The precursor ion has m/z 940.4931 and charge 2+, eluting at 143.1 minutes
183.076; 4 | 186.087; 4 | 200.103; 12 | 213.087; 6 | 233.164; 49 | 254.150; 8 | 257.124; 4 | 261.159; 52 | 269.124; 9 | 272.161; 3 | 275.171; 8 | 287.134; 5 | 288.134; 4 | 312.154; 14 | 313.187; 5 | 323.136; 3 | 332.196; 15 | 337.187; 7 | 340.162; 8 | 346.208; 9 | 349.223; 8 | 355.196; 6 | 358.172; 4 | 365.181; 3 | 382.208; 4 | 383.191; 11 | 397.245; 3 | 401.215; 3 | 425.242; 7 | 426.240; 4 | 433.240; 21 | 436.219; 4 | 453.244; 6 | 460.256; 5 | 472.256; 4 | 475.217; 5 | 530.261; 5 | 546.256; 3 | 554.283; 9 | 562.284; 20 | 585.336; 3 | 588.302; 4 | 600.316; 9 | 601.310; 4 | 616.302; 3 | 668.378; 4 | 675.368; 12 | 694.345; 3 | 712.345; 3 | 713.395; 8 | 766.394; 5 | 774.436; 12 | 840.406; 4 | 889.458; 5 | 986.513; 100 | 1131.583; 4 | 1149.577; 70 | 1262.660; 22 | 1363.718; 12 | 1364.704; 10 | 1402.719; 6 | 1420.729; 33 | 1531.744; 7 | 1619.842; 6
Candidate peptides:
1. FLAQGTIYPDVIESAGAK (prob. 99%)
Mods: none; Theoretical neutral mass: 1878.9727 Da; Intensity explained: 78%; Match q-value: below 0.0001; Protein's organism: Pseudomonas aeruginosa
Fragment annotation:
ion	m/z
int QG	186.087
int AQ	200.103
int PD	213.087
a2	233.164
int GTI-H2O	254.150
int AQG	257.124
b2	261.159
int QGT-H2O	269.124
int GTI	272.161
y3	275.171
int QGT	287.134
int PDV	312.154
int LAQ	313.187
b3	332.196
y4	346.208
int AQGT	358.172
y5	433.240
b4	460.256
int YPDV	475.217
int PDVIE	554.283
y6	562.284
b6-H2O	600.316
y7	675.368
b7-H2O	713.395
y8	774.436
y9	889.458
y10	986.513
y11	1149.577
y12	1262.660
y13	1363.718
y14-H2O	1402.719
y14	1420.729

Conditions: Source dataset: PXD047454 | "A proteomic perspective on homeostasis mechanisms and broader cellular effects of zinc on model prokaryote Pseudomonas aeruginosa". The biological material was derived from Pseudomonas aeruginosa PAO1. Sample conditions: material: cells; medium: M9 minimal medium; time: 16 h (mid-log phase). The proteins underwent trypsin digestion. These spectra were measured on Q Exactive.